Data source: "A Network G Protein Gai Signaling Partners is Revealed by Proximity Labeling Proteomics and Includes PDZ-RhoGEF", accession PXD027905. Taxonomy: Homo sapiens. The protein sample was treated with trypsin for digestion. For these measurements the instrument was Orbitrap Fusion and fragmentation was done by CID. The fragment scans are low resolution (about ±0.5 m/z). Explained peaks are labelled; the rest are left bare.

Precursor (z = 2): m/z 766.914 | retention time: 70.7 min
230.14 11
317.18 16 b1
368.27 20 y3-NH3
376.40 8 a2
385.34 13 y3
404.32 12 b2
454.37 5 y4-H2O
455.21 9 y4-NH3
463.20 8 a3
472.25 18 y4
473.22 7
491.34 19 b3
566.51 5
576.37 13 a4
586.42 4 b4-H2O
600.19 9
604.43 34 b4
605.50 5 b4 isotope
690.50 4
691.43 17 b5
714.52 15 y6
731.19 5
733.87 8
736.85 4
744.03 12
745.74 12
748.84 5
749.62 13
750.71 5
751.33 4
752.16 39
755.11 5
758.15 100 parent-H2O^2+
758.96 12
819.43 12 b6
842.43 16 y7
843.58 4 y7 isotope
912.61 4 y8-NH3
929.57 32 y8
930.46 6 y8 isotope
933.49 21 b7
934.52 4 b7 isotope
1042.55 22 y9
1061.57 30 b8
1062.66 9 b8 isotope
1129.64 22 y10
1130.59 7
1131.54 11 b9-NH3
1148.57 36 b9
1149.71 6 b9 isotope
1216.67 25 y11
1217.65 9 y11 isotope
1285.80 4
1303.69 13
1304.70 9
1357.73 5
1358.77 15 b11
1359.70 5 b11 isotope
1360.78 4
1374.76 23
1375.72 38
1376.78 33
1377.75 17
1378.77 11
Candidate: [+229.1629]-SSSLSQNQSPLR - secure
PTMs: a TMT 6/10/11-plex tag on the N-terminus
Explained intensity: 65%
From protein: Low-density lipoprotein receptor-related protein 12 (LRP12, Q9Y561)
Order not shown by the fragments: P10-L11